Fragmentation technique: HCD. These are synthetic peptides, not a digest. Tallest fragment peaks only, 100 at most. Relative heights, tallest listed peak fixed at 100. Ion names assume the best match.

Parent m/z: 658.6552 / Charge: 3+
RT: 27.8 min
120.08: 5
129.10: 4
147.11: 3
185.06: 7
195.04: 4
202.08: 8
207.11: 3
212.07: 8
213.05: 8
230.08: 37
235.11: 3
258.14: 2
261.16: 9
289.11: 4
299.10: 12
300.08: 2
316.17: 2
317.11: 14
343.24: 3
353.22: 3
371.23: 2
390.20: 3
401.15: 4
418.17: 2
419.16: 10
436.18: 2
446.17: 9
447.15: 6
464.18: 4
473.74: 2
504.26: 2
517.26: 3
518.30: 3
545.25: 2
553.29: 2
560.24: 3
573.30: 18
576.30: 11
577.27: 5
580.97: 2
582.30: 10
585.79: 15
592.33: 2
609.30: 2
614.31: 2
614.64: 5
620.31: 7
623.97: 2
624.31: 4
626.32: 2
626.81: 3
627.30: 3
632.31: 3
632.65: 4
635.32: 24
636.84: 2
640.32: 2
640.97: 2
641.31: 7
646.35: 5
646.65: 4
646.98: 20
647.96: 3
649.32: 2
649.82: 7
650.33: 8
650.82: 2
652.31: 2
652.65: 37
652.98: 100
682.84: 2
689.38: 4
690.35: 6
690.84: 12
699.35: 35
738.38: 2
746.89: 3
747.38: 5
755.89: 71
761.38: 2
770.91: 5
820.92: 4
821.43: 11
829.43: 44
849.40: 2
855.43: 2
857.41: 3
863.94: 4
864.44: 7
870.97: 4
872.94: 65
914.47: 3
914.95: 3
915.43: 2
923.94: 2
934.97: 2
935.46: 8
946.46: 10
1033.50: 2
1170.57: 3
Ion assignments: 120.08 -> F immonium | 129.10 -> y(1)-H2O | 147.11 -> y(1) | 202.08 -> a(2) | 207.11 -> int(SF-CO) | 212.07 -> b(2)-H2O | 213.05 -> b(2)-NH3 | 230.08 -> b(2) | 235.11 -> int(SF) | 258.14 -> int(KE) | 261.16 -> y(2) | 289.11 -> a(3) | 299.10 -> b(3)-H2O | 300.08 -> b(3)-NH3 | 317.11 -> b(3) | 390.20 -> y(3) | 436.18 -> a(4) | 446.17 -> b(4)-H2O | 447.15 -> b(4)-NH3 | 464.18 -> b(4) | 517.26 -> y(8)²⁺ | 518.30 -> y(4) | 553.29 -> y(13)³⁺ | 560.24 -> b(5)-NH3 | 577.27 -> b(5) | 582.30 -> y(14)³⁺ | 585.79 -> y(9)²⁺ | 620.31 -> y(15)³⁺ | 626.32 -> y(10)-H2O²⁺ | 626.81 -> y(10)-NH3²⁺ | 635.32 -> y(10)²⁺ | 646.35 -> y(5) | 652.65 -> precursor-H2O³⁺ | 652.98 -> precursor-NH3³⁺ | 690.35 -> y(11)-H2O²⁺ | 690.84 -> y(11)-NH3²⁺ | 699.35 -> y(11)²⁺ | 746.89 -> y(12)-H2O²⁺ | 747.38 -> y(12)-NH3²⁺ | 755.89 -> y(12)²⁺ | 820.92 -> y(13)-NH3²⁺ | 829.43 -> y(13)²⁺ | 857.41 -> b(14)²⁺ | 863.94 -> y(14)-H2O²⁺ | 864.44 -> y(14)-NH3²⁺ | 872.94 -> y(14)²⁺ | 1033.50 -> y(8) | 1170.57 -> y(9)
First choice: DNSFLQVHNC(+57.02)IQKENK - 0.99
Modifications: carbamidomethylation on C10 | Chemical formula: C83H132N26O28S | Theoretical neutral mass: 1972.9425 Da | Mass error: +0.6 ppm | Share of listed intensity explained: 74% | Bonds covered: 13 of 15 | Observed mass: 1972.944 Da